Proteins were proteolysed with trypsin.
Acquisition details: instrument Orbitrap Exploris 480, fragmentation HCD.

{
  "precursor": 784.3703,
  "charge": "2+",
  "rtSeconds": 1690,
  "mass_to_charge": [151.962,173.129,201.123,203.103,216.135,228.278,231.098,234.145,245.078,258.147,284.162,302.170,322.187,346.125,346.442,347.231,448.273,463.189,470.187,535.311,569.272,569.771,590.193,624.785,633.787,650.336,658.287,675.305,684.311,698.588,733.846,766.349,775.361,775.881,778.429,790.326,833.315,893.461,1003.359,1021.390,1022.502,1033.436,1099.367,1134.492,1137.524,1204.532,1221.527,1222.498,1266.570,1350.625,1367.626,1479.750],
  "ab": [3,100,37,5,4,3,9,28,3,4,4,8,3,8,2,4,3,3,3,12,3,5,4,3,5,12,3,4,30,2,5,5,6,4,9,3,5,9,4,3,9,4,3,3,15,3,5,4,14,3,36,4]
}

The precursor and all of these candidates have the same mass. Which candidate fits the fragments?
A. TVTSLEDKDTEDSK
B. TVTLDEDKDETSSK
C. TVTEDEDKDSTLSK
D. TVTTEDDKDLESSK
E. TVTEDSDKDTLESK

The peptide is TVTEDEDKDSTLSK (C).

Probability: 99%
Fragment matches: a2 at 173.129, b2 at 201.123, int. TE-CO at 203.103, y2-H2O at 216.135, int. TE at 231.098, y2 at 234.145, int. ED at 245.078, b3-H2O at 284.162, b3 at 302.170, int. TED at 346.125, y3 at 347.231, y4 at 448.273, y5 at 535.311, y10(2+) at 569.272, y11-H2O(2+) at 624.785, y11(2+) at 633.787, y6 at 650.336, y12-H2O(2+) at 675.305, y12(2+) at 684.311, y13(2+) at 733.846, parent-H2O(2+) at 775.361, y7 at 778.429, y8 at 893.461, y9 at 1022.502, b9 at 1033.436, y10 at 1137.524, b11 at 1221.527, y11 at 1266.570, y12 at 1367.626